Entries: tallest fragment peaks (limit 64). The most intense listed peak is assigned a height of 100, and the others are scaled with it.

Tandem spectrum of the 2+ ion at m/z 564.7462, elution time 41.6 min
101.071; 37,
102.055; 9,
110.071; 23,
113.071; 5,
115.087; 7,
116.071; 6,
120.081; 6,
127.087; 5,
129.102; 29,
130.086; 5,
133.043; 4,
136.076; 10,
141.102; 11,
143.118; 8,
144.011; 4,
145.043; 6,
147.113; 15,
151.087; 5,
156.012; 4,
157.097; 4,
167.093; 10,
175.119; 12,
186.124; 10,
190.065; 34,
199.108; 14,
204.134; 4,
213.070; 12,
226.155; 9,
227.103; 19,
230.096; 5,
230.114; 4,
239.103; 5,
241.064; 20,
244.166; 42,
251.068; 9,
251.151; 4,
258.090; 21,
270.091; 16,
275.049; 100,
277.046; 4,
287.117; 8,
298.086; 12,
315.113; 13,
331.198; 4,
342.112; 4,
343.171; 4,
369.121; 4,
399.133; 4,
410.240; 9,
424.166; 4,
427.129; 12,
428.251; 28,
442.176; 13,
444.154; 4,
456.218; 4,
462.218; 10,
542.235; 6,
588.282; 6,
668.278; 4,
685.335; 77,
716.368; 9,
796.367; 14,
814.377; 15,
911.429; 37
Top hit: (+57.02)-C(+57.02)PEPC(+57.02)PPSK
How sure: more likely than not, 75%
Runners-up: (+57.02)-C(+57.02)PEPC(+57.02)PSPK - less likely, 15%
The order of two neighbouring residues is in doubt.
Measured neutral mass: 1127.478 Da
Peaks accounted for for the leading candidate:
147.113	y1
331.198	y3
428.251	y4
588.282	y5
685.335	y6
343.171	y6^2
814.377	y7
911.429	y8
456.218	y8^2
315.113	b2
444.154	b3
129.102	y1-18
130.086	y1-17
410.240	y4-18
796.367	y7-18
190.065	a1
287.117	a2
442.176	int C(+57.02)PPS
102.055	imm(E)
133.043	imm(C(cam))

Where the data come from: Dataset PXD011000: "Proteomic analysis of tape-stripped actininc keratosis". Organism of origin: Homo sapiens. Tape-stripped stratum corneum; RapiGest extraction with sonication and heating, TCEP reduction, iodoacetamide alkylation, trypsin digestion, Oasis HLB desalting; label-free LC-MS/MS on Q Exactive. The sample: material: skin stratum corneum (tape strip); clinical group: actinic keratosis lesion. Protein digestion was performed with trypsin. The spectra come from Q Exactive, and fragmentation was by HCD.